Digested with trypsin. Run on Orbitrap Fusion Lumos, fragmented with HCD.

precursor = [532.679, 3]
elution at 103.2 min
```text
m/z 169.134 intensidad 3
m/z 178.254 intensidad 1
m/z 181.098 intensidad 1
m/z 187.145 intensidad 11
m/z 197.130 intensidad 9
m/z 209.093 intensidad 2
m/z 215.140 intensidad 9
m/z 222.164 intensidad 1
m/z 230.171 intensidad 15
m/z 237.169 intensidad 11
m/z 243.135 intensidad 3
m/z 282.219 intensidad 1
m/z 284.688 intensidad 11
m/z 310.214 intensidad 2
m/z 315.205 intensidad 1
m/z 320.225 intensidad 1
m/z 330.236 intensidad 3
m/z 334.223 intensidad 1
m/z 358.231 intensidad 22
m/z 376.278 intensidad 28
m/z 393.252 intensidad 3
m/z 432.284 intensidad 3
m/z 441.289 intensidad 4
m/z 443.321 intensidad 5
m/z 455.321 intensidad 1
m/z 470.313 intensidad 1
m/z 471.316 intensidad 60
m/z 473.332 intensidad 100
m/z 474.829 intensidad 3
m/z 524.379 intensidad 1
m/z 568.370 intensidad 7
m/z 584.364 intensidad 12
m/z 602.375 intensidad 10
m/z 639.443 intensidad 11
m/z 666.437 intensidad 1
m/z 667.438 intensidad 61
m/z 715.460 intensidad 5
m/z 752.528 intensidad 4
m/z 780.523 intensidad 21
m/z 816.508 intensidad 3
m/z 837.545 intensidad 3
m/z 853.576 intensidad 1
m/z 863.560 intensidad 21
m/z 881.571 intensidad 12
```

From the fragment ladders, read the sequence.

A neutral mass of 1595.015 Da follows from the precursor at m/z 532.679 with charge 3+.

y ladder (C-terminus first), start = water + proton (19.018):
y1 376.278: +357.260 = K(+229.16)
y2 473.332: +97.054 = P
y3 602.375: +129.043 = E
y4 715.460: +113.085 = L/I
y5 816.508: +101.048 = T
Remainder from the last y ion to MH+: 779.51 = an unresolved gap

Take a proton (1.007) as the start and read the b series from the N-terminus:
b1 358.231: +357.224 = Q with the terminal +229.16
b2 471.316: +113.085 = L/I
b3 568.370: +97.054 = P
b4 667.438: +99.068 = V
b5 780.523: +113.085 = L/I
b6 881.571: +101.048 = T

The peptide (+229.16)-QLPVLTLEPK(+229.16) is the match, with a theoretical mass of 1595.006 Da. The ladders do not distinguish L from I.

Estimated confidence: confident
Ion assignments:
mz,ion
376.278,y1+
473.332,y2+
237.169,y2++
602.375,y3+
715.460,y4+
816.508,y5+
358.231,b1+
471.316,b2+
568.370,b3+
667.438,b4+
780.523,b5+
881.571,b6+
455.321,y2-H2O+
584.364,y3-H2O+
863.560,b6-H2O+
330.236,a1+
443.321,a2+
639.443,a4+
752.528,a5+
853.576,a6+
169.134,PV-CO internal
187.145,LT-CO internal
197.130,PV internal
215.140,LT internal
243.135,LE internal
310.214,LPV internal
230.171,cleaved tag